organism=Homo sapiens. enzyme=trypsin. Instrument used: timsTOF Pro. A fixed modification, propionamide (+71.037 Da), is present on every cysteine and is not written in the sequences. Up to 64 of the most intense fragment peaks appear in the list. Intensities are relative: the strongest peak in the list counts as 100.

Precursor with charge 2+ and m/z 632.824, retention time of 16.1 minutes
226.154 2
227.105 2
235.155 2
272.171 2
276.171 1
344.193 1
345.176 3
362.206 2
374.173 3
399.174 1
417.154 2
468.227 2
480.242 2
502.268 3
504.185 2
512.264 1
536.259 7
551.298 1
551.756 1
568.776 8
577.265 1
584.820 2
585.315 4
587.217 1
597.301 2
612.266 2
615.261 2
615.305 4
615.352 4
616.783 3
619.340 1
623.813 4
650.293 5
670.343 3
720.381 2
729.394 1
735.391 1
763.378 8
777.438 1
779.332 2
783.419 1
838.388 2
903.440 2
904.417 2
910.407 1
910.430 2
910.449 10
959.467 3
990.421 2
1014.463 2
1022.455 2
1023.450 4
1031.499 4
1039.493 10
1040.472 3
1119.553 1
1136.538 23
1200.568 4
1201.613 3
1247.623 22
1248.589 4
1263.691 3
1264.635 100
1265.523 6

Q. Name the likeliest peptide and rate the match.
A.
* KPEFINCQSK (prob. 99%)

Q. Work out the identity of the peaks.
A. y3 at 362.206; y5 at 650.293; y6 at 763.378; y7 at 910.449; y8 at 1039.493; y9 at 1136.538; y9^2+ at 568.776; b2 at 226.154; b4 at 502.268; b5 at 615.352; b6 at 729.394; b7 at 903.440; b8 at 1031.499; y3-H2O at 344.193; y3-NH3 at 345.176; y8-NH3 at 1022.455; b8-NH3 at 1014.463; prec-H2O^2+ at 623.813; prec at 1264.635; internal-PEF at 374.173; internal-NCQ at 417.154; internal-NCQS at 504.185

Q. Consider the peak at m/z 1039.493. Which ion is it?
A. The ion y8 accounts for m/z 1039.493: the last 8 residues (EFINCQSK), charge 1+.